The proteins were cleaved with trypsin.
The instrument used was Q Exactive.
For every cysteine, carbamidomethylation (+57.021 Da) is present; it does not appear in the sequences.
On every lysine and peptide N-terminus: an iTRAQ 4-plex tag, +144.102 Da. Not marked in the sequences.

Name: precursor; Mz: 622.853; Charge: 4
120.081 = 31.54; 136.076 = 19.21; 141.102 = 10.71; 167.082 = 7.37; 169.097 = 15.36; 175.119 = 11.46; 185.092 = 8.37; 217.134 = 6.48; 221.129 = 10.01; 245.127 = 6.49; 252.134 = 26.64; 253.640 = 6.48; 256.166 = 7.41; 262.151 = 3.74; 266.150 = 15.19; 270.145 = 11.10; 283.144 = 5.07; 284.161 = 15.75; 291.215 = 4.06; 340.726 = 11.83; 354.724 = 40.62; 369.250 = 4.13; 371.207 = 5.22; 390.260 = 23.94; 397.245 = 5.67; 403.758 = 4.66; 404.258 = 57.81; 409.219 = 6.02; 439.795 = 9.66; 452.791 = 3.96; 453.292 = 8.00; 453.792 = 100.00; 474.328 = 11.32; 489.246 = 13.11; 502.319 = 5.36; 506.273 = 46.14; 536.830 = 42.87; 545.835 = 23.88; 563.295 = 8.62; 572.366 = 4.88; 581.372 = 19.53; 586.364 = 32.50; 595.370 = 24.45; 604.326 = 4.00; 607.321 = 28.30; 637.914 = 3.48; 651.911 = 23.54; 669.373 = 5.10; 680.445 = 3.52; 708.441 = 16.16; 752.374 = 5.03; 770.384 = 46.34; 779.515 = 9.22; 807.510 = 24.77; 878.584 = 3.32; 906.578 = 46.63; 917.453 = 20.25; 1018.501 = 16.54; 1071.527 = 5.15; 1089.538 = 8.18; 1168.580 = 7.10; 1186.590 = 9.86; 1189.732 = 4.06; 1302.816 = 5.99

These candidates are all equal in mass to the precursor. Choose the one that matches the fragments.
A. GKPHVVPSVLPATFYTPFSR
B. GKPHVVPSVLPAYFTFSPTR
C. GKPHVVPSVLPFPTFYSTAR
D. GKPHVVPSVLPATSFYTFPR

(A)

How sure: 99%
Fragment ions: 120.081 [imm F] | 136.076 [imm Y] | 141.102 [int PA-CO] | 167.082 [int PS-H2O] | 169.097 [int PA] | 175.119 [y1] | 185.092 [int PS] | 245.127 [y2-NH3] | 252.134 [int PAT-H2O] | 253.640 [y4++] | 262.151 [y2] | 266.150 [int VPS-H2O] | 270.145 [int PAT] | 284.161 [int VPS] | 354.724 [b4++] | 397.245 [b9+++] | 404.258 [b5++] | 409.219 [y3] | 453.792 [b6++] | 474.328 [b2] | 489.246 [y4-NH3] | 502.319 [b7++] | 506.273 [y4] | 536.830 [b8-H2O++] | 545.835 [b8++] | 586.364 [b9-H2O++] | 595.370 [b9++] | 607.321 [y5] | 651.911 [b10++] | 680.445 [a4] | 708.441 [b4] | 752.374 [y6-H2O] | 770.384 [y6] | 779.515 [a5] | 807.510 [b5] | 878.584 [a6] | 906.578 [b6] | 917.453 [y7] | 1018.501 [y8] | 1071.527 [y9-H2O] | 1089.538 [y9] | 1168.580 [y10-H2O] | 1186.590 [y10] | 1189.732 [b9] | 1302.816 [b10]